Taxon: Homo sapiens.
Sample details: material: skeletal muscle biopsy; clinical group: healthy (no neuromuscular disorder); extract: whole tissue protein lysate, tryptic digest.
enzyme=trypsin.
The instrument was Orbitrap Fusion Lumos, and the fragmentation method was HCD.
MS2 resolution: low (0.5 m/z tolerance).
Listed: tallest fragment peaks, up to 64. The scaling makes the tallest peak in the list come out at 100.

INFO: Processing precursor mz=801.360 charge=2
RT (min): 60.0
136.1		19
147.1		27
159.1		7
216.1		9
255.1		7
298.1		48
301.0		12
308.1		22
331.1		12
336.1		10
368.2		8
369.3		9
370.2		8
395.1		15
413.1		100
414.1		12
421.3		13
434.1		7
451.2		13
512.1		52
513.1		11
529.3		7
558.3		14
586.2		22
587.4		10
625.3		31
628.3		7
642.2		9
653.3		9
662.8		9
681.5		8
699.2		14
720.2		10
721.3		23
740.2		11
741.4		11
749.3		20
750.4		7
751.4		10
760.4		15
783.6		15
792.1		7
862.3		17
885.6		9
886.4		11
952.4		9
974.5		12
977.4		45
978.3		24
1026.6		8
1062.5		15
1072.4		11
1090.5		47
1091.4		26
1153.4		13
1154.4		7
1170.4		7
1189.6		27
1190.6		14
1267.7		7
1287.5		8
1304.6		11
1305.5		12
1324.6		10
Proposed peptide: YDGIHYLDIVDC[+47.9847]K
Confidence: weak
Marked peaks:
ion	m/z
y3	413.1
y4	512.1
y2	298.1
b9	1090.5
b8	977.4
y5	625.3
b10	1189.6
y1	147.1
b9 isotope	1091.4
b8 isotope	978.3
a6	721.3
b5	586.2
a3	308.1
b6	749.3
b7	862.3
y3-H2O	395.1
a9	1062.5
b10 isotope	1190.6
a5	558.3
y9	1153.4
y3 isotope	414.1
y6	740.2
b9-H2O	1072.4
b11	1304.6
y4 isotope	513.1
b3	336.1
b11-NH3	1287.5
y9 isotope	1154.4
b6 isotope	750.4